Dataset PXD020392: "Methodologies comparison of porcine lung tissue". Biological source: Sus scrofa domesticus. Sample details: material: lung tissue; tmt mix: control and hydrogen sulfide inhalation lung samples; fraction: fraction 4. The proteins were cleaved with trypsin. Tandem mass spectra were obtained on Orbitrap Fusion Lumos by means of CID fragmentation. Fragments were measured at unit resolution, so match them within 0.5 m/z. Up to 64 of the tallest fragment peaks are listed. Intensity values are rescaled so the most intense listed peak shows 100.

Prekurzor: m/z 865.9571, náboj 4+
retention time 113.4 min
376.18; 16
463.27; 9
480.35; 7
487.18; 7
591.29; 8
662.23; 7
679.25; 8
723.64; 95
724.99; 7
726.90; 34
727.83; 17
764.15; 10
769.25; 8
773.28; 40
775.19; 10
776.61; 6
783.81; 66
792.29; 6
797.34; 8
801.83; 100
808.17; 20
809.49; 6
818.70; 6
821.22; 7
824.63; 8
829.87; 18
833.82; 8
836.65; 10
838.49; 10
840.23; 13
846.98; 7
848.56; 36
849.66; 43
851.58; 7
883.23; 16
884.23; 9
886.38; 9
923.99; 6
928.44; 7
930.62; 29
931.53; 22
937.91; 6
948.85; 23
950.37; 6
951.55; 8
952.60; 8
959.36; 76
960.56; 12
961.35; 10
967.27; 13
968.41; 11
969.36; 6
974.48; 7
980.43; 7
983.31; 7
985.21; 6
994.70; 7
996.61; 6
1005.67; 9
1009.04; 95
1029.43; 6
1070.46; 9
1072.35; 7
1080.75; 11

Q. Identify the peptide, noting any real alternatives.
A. [TMT6plex]-DNNPVVVLENELMYGVPFELPAEAQSK[TMT6plex]
P(correct): 0.99
Close rivals: n/a

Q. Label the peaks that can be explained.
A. y13++ at 801.83, y11++ at 723.64, y7 at 959.36, y12++ or y5-H2O at 773.28, b13++ at 848.56, b11++ at 726.90, b14++ at 930.62, y15++ at 948.85, y1 at 376.18, y14++ at 883.23, b7 at 967.27, y7 M+1 at 960.56, y2 at 463.27, b5 at 769.25, y3 at 591.29, y4 at 662.23, y7++ at 480.35

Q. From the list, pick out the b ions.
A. b5, b7, b11, b13 and b14.